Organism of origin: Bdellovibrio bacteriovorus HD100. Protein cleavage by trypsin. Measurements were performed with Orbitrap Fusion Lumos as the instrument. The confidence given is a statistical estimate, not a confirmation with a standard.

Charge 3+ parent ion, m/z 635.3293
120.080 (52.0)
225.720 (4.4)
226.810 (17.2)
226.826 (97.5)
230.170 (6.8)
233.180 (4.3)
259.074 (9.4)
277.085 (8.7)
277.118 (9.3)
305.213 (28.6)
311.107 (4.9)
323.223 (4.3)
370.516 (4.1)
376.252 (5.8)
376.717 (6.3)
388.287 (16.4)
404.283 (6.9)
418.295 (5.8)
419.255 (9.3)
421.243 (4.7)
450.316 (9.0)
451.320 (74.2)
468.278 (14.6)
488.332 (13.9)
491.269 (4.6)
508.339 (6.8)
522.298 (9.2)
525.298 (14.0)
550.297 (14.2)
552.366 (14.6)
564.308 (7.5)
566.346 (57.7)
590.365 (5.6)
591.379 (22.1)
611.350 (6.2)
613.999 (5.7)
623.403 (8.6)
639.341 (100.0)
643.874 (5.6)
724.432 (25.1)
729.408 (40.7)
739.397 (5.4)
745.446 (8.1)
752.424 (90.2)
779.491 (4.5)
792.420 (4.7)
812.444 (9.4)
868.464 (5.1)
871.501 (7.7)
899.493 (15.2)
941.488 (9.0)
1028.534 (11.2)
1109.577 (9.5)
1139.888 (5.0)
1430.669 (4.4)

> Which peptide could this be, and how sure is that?
  [TMTpro]-YGNLFEM[Oxidation]YDK[TMTpro], 99%

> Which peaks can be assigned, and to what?
120.08 → imm F
259.07 → internal EM[Oxidation]-H2O
277.09 → internal EM[Oxidation]
277.12 → internal FE
305.21 → whole tag
311.11 → internal M[Oxidation]Y
451.32 → y1
468.28 → b1
525.30 → b2
566.35 → y2
611.35 → a3
614.00 → prec-CH4SO+++
639.34 → b3
724.43 → a4
729.41 → y3
752.42 → b4
812.44 → y4-CH4SO
871.50 → a5
899.49 → b5
941.49 → y5-CH4SO
1028.53 → b6

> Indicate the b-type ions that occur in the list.
b1, b2, b3, b4, b5 and b6.

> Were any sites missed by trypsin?
None were missed.

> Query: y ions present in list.
y1, y2 and y3.

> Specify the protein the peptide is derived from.
succinate dehydrogenase (sdhA, Q6MRQ0), residues 376 to 385.